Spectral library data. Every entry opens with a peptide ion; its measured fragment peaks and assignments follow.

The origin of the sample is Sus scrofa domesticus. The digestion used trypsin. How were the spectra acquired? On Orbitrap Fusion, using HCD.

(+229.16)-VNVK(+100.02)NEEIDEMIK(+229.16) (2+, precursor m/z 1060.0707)
110.0712: 5%
138.0550: 6%
149.5293: 5%
149.5385: 8%
149.5483: 12%
149.5585: 27%
149.5690: 14%
149.5780: 7%
149.5878: 5%
173.1494: 10%
173.4941: 8%
175.1189: 8%
176.1590: 6%
184.0967: 6%
188.1591: 4%
226.1177: 4%
230.1697: 100% <tag ion>
248.1804: 25%
301.2433: 24% <a(1)>
304.1623: 10%
317.2011: 5%
329.2385: 31% <b(1)>
343.2547: 7%
376.2754: 73% <y(1)>
415.2859: 5% <a(2)>
443.2812: 31% <b(2)>
473.3277: 4%
489.3602: 24% <y(2)>
510.3278: 5%
514.3552: 16% <a(3)>
535.9623: 4%
542.3499: 24% <b(3)>
620.3999: 14% <y(3)>
648.3333: 5%
716.4277: 4%
731.4315: 5% <y(4)-H2O>
749.4426: 27% <y(4)>
770.4606: 22% <b(4)>
864.4688: 13% <y(5)>
884.5033: 8% <b(5)>
922.1386: 7%
967.0096: 5%
967.1312: 4%
977.5597: 8% <y(6)>
988.5681: 5%
1001.5473: 5%
1009.5689: 8%
1010.0607: 33%
1011.0345: 10%
1013.5441: 11% <b(6)>
1015.5644: 5%
1029.5699: 8%
1042.5563: 5%
1051.0587: 10% <prec-H2O²⁺>
1051.5603: 19% <prec-NH3²⁺>
1106.5895: 7% <y(7)>
1109.6072: 4%
1142.5890: 9% <b(7)>
1235.6257: 5%
1268.5258: 5%
1349.6738: 5% <y(9)>
1370.6910: 6% <b(9)>
1598.5223: 6%
1598.7848: 8%
Certainty: high, 90%